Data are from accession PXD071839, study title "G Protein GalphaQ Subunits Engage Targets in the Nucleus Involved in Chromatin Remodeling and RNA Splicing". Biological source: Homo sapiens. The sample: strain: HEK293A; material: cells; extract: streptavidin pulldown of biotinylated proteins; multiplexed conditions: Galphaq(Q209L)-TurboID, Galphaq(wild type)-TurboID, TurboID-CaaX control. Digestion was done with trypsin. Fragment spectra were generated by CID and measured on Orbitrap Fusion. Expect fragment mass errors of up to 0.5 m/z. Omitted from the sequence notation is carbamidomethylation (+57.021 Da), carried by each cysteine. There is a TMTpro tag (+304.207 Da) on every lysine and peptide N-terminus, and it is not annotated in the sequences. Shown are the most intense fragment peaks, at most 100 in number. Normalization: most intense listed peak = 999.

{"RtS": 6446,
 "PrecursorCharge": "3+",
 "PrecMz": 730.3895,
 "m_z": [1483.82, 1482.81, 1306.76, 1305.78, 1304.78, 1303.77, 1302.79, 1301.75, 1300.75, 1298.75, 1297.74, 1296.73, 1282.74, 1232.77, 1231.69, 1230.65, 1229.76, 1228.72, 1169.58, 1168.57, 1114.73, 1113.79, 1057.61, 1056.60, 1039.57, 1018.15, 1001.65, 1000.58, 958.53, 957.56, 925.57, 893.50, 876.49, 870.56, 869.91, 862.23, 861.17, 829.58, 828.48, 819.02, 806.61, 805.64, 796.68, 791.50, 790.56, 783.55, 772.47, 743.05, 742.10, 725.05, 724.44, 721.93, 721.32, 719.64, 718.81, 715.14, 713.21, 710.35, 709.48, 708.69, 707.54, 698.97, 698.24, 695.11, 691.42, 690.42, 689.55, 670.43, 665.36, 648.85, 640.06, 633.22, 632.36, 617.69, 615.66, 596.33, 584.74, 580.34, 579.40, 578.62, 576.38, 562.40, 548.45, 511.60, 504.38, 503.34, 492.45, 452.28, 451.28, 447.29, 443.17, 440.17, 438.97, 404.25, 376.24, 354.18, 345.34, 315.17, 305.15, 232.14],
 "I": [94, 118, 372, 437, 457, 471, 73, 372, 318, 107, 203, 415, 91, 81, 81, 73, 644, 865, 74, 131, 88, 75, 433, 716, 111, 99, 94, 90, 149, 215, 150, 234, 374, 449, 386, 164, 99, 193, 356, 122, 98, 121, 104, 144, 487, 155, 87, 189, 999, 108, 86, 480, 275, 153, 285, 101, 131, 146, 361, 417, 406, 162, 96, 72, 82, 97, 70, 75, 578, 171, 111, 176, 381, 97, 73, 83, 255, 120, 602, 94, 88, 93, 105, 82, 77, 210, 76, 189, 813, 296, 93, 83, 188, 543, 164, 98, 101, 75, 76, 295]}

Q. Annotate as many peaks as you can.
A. 451.28 = y(1) +K; 579.40 = y(2) +Q; 707.54 = y(3) +Q; 893.50 = y(4) +W; 447.29 = y(4)^2; 596.33 = b(2) +QY; 925.57 = b(5) +LSE; 1039.57 = b(6) +N; 1168.57 = b(7) +E; 1296.73 = b(8) +Q; 648.85 = b(8)^2; 1482.81 = b(9) +W; 742.10 = b(9)^2; 869.91 = b(11)^2 +QQ; 562.40 = y(2)-17; 689.55 = y(3)-18; 690.42 = y(3)-17; 640.06 = b(8)-18^2; 861.17 = b(11)-18^2; 511.60 = y(5)^2 or b(6)-18^2; 724.44 = p-18^3; 452.28 = y(1) isotope; 580.34 = y(2) isotope; 1169.58 = b(7) isotope; 1297.74 = b(8) isotope; 1483.82 = b(9) isotope

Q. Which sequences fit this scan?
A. QYLSENEQWQQK
Confidence: very high
Other possibilities: none

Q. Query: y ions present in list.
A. y1, y2, y3 and y4.

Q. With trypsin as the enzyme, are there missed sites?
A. Zero.

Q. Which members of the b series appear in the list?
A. b2, b5, b6, b7, b8, b9 and b11.